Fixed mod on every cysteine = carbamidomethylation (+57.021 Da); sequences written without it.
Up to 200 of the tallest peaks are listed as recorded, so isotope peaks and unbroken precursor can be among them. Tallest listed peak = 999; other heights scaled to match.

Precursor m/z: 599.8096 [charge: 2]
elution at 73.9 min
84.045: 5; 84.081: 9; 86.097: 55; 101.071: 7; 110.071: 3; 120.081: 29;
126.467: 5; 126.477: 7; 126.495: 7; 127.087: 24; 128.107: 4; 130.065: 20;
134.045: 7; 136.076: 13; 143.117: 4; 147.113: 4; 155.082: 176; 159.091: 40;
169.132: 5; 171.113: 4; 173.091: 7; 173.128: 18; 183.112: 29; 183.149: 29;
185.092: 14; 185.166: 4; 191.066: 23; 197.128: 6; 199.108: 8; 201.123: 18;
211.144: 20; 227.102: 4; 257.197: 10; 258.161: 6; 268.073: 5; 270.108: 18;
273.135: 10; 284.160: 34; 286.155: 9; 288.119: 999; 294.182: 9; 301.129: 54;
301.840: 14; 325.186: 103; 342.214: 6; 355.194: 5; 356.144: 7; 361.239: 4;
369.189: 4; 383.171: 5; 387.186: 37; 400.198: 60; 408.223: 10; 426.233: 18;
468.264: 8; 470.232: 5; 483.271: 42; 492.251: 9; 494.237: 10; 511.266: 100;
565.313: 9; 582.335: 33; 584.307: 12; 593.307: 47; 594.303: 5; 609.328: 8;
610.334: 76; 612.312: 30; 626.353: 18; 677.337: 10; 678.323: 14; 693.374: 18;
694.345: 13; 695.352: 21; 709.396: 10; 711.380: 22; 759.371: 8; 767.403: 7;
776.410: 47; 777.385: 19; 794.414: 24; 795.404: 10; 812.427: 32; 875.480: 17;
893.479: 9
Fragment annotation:
134.045,y1
191.066,y2
288.119,y3
387.186,y4
201.123,b2
626.353,b6
812.427,b7
270.108,y3-H2O
183.112,b2-H2O
284.160,b3-H2O
609.328,b6-NH3
794.414,b7-H2O
795.404,b7-NH3
893.479,b8-H2O
173.128,a2
127.087,internal PG-CO
155.082,internal PG
169.132,internal VP-CO
171.113,internal TP-CO
183.149,internal PI-CO
197.128,internal VP
199.108,internal TP
211.144,internal PI
258.161,internal WV-CO
273.135,internal NW-CO
286.155,internal WV
301.129,internal NW
325.186,internal PIN
400.198,internal NWV
426.233,internal TPIN
511.266,internal PINW
610.334,internal PINWV
86.097,Imm-L/I
159.091,Imm-W
Possible peptides:
* VTTPINWVPGD, near certain, 99%
Share of listed intensity explained: 76%; Bonds covered: 6 of 10; Observed mass: 1197.605 Da; Peptide ends: one end was not made by the enzyme

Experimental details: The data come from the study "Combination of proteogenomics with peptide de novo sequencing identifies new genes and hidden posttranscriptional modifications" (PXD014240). This sample is of Sordaria macrospora origin. Conditions of this sample: strain: R19027 (wild type); genotype: wild type; genome: PRJNA391581; material: mycelium; time: 7 days; medium: BMM liquid medium; method: trypsin digestion, pH 8. Proteolytic enzyme: trypsin.